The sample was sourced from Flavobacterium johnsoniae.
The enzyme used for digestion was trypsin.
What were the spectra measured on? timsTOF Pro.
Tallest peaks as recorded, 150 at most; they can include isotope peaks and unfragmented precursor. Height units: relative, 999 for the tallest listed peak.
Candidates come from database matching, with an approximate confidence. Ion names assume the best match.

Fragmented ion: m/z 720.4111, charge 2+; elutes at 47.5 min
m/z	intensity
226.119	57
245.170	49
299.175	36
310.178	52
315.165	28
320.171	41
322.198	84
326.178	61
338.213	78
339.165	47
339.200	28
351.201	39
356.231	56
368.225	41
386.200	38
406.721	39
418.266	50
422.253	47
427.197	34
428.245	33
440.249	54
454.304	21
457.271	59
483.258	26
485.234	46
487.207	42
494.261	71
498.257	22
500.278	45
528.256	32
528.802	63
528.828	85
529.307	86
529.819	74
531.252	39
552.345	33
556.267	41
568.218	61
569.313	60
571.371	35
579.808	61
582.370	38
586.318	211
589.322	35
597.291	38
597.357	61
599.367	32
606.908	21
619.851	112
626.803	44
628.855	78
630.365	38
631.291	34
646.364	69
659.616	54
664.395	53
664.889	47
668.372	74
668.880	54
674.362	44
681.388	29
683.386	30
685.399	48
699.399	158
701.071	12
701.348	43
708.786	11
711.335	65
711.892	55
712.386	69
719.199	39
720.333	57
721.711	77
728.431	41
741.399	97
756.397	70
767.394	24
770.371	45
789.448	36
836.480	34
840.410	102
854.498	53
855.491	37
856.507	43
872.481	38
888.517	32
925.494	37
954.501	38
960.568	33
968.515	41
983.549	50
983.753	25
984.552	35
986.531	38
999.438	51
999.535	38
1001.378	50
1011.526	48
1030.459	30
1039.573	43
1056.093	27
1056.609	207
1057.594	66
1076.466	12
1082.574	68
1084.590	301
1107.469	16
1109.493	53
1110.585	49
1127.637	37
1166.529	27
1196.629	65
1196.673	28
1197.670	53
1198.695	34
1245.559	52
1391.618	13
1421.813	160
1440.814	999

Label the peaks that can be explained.
1084.590 (y10), 586.318 (b5), 699.399 (b6), 338.213 (b3-H2O), 457.271 (b4), 226.119 (b2-NH3), 356.231 (b3), 711.892 (precursor-NH3++), 440.249 (b4-NH3), 854.498 (y8), 1197.670 (y11), 983.549 (y9), 968.515 (b9-H2O), 986.531 (b9), 984.552 (y9 isotope), 836.480 (y8-H2O), 681.388 (b6-H2O), 339.200 (b3-NH3), 1196.673 (b11), 454.304 (y4)

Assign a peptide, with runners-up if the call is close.
NKLTELGETPIPK
ID confidence: 99%

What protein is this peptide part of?
S-adenosylmethionine:tRNA ribosyltransferase-isomerase (queA, A5FMM5), residues 146 to 158.

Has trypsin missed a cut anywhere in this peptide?
Cleavage did not occur after K2; the total is 1.